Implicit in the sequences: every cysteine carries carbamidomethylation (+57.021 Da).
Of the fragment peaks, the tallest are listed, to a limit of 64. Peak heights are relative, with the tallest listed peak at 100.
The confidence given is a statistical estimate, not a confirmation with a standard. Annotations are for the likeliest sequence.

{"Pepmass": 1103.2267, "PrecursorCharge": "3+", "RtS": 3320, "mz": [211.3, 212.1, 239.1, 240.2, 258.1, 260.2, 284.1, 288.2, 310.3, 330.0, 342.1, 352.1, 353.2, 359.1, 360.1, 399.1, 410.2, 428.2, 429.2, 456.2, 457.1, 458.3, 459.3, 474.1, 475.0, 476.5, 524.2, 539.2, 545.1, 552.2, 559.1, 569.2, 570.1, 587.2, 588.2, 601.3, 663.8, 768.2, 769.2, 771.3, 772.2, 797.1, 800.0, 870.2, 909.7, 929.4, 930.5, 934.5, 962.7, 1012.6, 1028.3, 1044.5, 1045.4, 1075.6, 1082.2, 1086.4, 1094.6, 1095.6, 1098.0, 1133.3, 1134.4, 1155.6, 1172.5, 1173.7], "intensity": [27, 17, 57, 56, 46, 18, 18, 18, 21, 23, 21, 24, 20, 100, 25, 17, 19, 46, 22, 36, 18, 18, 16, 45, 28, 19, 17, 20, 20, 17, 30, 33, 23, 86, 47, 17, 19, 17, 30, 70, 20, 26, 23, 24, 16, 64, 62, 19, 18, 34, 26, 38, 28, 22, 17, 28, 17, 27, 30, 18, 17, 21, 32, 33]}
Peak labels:
| m/z | ion |
|---|---|
| 288.2 | y2 +LR |
| 771.3 | y7 |
| 929.4 | y9 +GT |
| 1044.5 | y10 +D |
| 1172.5 | y11 +Q |
| 258.1 | b2 +KE |
| 587.2 | b5 +TDL |
| 399.1 | b7^2 +PI |
| 1155.6 | b10 +MLN |
| 962.7 | b17^2 |
| 569.2 | b5-H2O |
| 342.1 | b3-NH3 or y3-NH3 |
| 359.1 | y3 or b3 |
| 474.1 | b4 or y4 |
| 772.2 | y7 13C |
| 1045.4 | y10 13C |
Leading candidate: KETDLPIMLNVSMHEQGVLQDGTPLSDALR
Confidence in the match: 0.90
Calculated mass: 3306.6588 Da | Error: -0.2 ppm | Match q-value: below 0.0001 | Protein match: Bifunctional homocysteine S-methyltransferase/5,10-methylenetetrahydrofolate reductase (yitJ, O06745) | Residues: 157-186 | Precursor neutral mass: 3306.658 Da | Residues whose order the peaks leave open: K1-E2, T3-L5, P6-I7, M8-N10, V11-G17, V18-L19, G22-T23, P24-A28, L29-R30

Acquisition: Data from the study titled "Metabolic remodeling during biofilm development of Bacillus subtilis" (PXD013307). The sample was obtained from Bacillus subtilis subsp. subtilis NCIB 3610 = ATCC 6051 = DSM 10. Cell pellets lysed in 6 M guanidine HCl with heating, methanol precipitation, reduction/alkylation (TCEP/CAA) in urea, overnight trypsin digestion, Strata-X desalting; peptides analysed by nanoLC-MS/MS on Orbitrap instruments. Experimental condition: strain: NCIB 3610; material: pellicle biofilm cells; time: 32 h. The peptides result from digestion with trypsin. Which fragmentation method? HCD. MS2 resolution: low (0.5 m/z tolerance).